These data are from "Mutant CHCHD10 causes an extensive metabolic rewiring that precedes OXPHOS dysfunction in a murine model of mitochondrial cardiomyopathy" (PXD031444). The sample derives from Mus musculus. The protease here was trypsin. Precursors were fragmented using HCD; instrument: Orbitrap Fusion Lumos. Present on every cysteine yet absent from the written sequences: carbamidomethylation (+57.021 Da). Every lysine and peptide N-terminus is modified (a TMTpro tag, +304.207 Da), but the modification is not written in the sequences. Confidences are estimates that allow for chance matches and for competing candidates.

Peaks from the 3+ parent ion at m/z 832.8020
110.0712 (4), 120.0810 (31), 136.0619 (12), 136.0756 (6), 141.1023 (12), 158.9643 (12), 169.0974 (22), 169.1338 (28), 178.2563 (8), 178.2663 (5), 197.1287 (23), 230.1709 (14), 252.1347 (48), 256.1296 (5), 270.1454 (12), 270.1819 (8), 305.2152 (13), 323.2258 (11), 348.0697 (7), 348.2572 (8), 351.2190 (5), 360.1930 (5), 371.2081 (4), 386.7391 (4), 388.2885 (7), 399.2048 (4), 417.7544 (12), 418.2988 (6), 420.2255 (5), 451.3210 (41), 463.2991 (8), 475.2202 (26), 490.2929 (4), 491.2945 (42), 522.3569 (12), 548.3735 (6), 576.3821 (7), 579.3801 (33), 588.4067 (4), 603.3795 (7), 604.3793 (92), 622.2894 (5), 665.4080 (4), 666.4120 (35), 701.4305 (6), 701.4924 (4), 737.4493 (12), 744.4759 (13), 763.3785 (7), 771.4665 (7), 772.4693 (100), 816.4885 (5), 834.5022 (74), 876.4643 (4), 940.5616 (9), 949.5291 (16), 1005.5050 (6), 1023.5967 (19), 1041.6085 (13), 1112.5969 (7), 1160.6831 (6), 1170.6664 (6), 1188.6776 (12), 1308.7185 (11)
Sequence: WLPAPATFPVYDPASGAK (firm)
PTMs: only the fixed ones | Theoretical neutral mass: 2495.3710 Da | Precursor error: +5.3 ppm | Bond coverage: 15 of 17 | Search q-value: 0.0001 | Protein's organism: Mus musculus | Order taken from the database: P5-A6, P9-V10
Peaks accounted for: 120.0810 [immonium F], 136.0756 [immonium Y], 141.1023 [internal-PA-CO], 169.0974 [internal-PA], 169.1338 [internal-PV-CO], 197.1287 [internal-PV], 252.1347 [internal-PAT-H2O], 256.1296 [internal-PAS], 270.1454 [internal-PAT], 305.2152 [intact tag], 360.1930 [internal-PVY], 417.7544 [y6++], 451.3210 [y1], 463.2991 [a1], 475.2202 [internal-PVYD], 491.2945 [b1], 522.3569 [y2], 576.3821 [a2], 579.3801 [y3], 604.3793 [b2], 666.4120 [y4], 701.4305 [b3], 737.4493 [y5], 744.4759 [a4], 772.4693 [b4], 816.4885 [y6-H2O], 834.5022 [y6], 940.5616 [b6], 949.5291 [y7], 1023.5967 [b7-H2O], 1041.6085 [b7], 1112.5969 [y8], 1160.6831 [a8], 1170.6664 [b8-H2O], 1188.6776 [b8], 1308.7185 [y10]